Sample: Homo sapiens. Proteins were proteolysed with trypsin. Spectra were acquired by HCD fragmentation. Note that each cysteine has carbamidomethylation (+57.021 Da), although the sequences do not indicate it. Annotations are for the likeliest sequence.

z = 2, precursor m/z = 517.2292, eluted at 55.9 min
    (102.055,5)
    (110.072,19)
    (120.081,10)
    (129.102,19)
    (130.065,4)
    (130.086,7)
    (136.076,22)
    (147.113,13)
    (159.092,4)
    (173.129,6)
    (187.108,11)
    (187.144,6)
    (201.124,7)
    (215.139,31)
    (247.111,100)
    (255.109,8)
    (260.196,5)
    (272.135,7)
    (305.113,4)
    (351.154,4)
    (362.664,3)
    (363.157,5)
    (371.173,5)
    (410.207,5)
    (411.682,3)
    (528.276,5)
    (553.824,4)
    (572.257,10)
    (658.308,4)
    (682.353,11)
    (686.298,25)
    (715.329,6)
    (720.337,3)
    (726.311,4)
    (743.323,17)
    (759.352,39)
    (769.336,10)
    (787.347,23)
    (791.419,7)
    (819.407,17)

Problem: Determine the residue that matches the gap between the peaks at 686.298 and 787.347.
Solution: Gap: 101.049 | Match: threonine (T) | Residue mass: 101.048

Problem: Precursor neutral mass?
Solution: The expression (m/z − 1.00728) × 2 evaluates to 1032.444 Da.

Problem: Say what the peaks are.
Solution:
247.111,y2 +PM
272.135,b2 +DR
572.257,b4 +WN
686.298,b5 +N
787.347,b6 +T
255.109,b2-NH3
769.336,b6-H2O
658.308,a5
759.352,a6
159.092,immonium W

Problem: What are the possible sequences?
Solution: DRWNNTPM (strong)

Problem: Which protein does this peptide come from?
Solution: Glutaminase kidney isoform, mitochondrial (GLS, O94925), residues 617 to 624.

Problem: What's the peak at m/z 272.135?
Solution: m/z 272.135 is labelled b2, which refers to the first 2 residues (DR), charge 1+.

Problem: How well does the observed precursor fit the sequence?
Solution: Against the calculated m/z of 517.2296, the error is -0.8 ppm.